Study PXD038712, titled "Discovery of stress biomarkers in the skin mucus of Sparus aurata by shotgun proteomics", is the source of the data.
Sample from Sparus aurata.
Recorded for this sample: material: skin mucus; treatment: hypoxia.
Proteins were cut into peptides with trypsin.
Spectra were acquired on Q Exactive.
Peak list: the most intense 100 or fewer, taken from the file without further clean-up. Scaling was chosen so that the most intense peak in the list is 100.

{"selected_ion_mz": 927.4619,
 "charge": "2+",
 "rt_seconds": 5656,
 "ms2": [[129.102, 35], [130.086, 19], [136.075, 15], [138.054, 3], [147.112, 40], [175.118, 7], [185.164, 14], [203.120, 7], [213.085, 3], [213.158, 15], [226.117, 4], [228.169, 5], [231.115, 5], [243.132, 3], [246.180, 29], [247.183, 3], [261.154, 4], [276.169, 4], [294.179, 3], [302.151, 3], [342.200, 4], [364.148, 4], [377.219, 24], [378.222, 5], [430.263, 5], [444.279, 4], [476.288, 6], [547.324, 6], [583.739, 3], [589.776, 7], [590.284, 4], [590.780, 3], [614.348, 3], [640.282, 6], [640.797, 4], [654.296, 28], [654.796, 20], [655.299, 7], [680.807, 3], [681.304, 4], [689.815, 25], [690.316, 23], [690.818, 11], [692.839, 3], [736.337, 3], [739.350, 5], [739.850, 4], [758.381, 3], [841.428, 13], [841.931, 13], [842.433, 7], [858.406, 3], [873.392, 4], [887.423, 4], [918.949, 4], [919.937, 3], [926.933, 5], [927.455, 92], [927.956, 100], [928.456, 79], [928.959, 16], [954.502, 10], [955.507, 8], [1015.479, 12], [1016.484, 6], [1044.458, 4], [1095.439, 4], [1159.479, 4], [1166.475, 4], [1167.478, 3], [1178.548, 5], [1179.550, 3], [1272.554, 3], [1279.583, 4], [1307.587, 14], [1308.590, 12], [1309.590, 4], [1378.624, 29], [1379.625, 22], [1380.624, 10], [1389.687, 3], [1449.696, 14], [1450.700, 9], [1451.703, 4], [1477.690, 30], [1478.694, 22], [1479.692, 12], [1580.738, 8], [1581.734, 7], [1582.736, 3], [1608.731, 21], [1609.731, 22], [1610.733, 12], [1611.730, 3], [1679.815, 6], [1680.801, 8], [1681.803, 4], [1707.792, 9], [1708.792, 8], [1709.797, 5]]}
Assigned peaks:
147.112 y1
246.180 y2
377.219 y3
476.288 y4
547.324 y5
213.158 b2
342.200 b3
758.381 b6
887.423 b7
1015.479 b8
1178.548 b9
589.776 b9++
1307.587 b10
654.296 b10++
1378.624 b11
689.815 b11++
1477.690 b12
739.350 b12++
1608.731 b13
1707.792 b14
129.102 y1-H2O
130.086 y1-NH3
228.169 y2-H2O
680.807 b11-H2O++
681.304 b11-NH3++
185.164 a2
1279.583 a10
1449.696 a12
1580.738 a13
918.949 precursor-NH3++
927.455 precursor++
203.120 internal VM-CO
231.115 internal VM
243.132 internal LE
302.151 internal AVM
364.148 internal YEA
136.075 Y immonium
247.183 y2 M+1
378.222 y3 M+1
654.796 b10++ M+1
655.299 b10++ M+2
690.316 b11++ M+1
690.818 b11++ M+2
739.850 b12++ M+1
927.956 precursor++ M+1
928.456 precursor++ M+2
928.959 precursor++ M+3
1016.484 b8 M+1
1179.550 b9 M+1
1308.590 b10 M+1
1309.590 b10 M+2
1379.625 b11 M+1
1380.624 b11 M+2
1450.700 a12 M+1
1451.703 a12 M+2
1478.694 b12 M+1
1479.692 b12 M+2
1581.734 a13 M+1
1582.736 a13 M+2
1609.731 b13 M+1
1610.733 b13 M+2
1611.730 b13 M+3
1708.792 b14 M+1
1709.797 b14 M+2
Putative peptide: VLEEMREQYEAVMVK
Confidence: 99%
Modified residues: none
Calculated monoisotopic mass: 1852.9063 Da
Error: +1.6 ppm
Bond coverage: 11 of 14
From protein: Keratin 99 (LOC115581206, A0A671TU92)
Protein positions: 335-349
Taxon: Sparus aurata